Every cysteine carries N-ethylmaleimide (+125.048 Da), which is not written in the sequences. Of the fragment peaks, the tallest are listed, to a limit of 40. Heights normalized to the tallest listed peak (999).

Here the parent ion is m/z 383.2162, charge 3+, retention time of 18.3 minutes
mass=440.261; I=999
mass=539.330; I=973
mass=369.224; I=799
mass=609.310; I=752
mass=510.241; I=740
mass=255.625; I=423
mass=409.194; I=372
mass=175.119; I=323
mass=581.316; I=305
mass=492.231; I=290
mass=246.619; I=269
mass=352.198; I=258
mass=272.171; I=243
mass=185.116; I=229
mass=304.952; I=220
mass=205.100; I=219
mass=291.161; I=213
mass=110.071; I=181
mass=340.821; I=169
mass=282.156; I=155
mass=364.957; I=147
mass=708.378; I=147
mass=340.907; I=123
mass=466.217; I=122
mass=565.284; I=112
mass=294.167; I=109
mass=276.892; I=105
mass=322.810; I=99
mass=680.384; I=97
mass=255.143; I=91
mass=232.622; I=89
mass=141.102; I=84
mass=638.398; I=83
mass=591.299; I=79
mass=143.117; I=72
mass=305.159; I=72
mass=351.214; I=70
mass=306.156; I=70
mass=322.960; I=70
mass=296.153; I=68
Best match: RHDTVVAPPR
Probability: 0.99
Formula: C49H82N18O14; Theoretical neutral mass: 1146.6258 Da; Share of listed intensity explained: 82%; Precursor neutral mass: 1146.627 Da; Order not fixed by the main ion series: R1-H2
Explained peaks: 110.07 = imm(H) | 175.12 = y1 | 185.12 = y3 2+ | 205.10 = b3 2+ | 246.62 = b4-H2O 2+ | 255.14 = y2-NH3 | 255.63 = b4 2+ | 272.17 = y2 | 294.17 = b2 | 296.15 = b5-H2O 2+ | 305.16 = b5 2+ | 351.21 = y3-H2O | 352.20 = y3-NH3 | 369.22 = y3 | 409.19 = b3 | 440.26 = y4 | 492.23 = b4-H2O | 510.24 = b4 | 539.33 = y5 | 581.32 = a5 | 591.30 = b5-H2O | 609.31 = b5 | 638.40 = y6 | 680.38 = a6 | 708.38 = b6

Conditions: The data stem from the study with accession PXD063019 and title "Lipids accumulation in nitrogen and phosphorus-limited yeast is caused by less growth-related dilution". The study's record names Yarrowia lipolytica and Rhodotorula toruloides. Sample conditions: strain: IFO0880; material: cells; method: label-free data-dependent acquisition, Orbitrap Fusion Lumos. The digesting enzyme was trypsin. Fragmentation type: HCD.